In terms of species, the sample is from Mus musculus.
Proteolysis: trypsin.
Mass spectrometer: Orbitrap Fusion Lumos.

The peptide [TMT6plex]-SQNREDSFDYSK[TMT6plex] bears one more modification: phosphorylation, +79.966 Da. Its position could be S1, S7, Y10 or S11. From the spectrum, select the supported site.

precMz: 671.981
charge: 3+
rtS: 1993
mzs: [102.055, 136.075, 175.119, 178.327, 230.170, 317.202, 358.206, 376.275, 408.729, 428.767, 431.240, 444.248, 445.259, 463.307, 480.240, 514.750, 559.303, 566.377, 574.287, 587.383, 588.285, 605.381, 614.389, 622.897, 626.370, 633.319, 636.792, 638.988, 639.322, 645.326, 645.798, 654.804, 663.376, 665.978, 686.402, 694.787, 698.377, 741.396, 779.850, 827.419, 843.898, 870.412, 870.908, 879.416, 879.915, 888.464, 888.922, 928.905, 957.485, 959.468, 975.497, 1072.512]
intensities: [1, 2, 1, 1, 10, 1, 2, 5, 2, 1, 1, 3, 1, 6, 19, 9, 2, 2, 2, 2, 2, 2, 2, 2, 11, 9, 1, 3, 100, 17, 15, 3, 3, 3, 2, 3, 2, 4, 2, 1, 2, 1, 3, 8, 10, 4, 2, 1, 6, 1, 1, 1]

The assignment to S7 agrees with y(3)+ at 626.370, y(4)+ at 741.396 and y(5)+ at 888.464, while the assignment to Y10 does not. The fragment evidence, y(2)+ at 463.307, y(3)+ at 626.370 and y(4)+ at 741.396, agrees with S7 but not with S11. Looking at b(4)++ at 358.206, b(6)++ at 480.240 and b(3)+ at 559.303, the match is with S7, not with S1. The site is S7, and the peptide is written [TMT6plex]-SQNREDS[Phospho]FDYSK[TMT6plex].

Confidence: high, 99%
Annotation: [(102.055, "E immonium"), (136.075, "Y immonium"), (230.170, "whole tag"), (317.202, "b(1)+"), (358.206, "b(4)++"), (376.275, "y(1)+"), (445.259, "b(2)+"), (463.307, "y(2)+"), (480.240, "b(6)++"), (514.750, "b(7)-H3PO4++"), (559.303, "b(3)+"), (588.285, "b(8)-H3PO4++"), (626.370, "y(3)+"), (639.322, "parent-H3PO4+++"), (645.798, "b(9)-H3PO4++"), (665.978, "parent-H2O+++"), (694.787, "b(9)++"), (698.377, "b(4)-NH3+"), (741.396, "y(4)+"), (827.419, "b(5)-NH3+"), (888.464, "y(5)+"), (957.485, "y(6)-H3PO4+"), (959.468, "b(6)+"), (1072.512, "y(7)-H3PO4+")]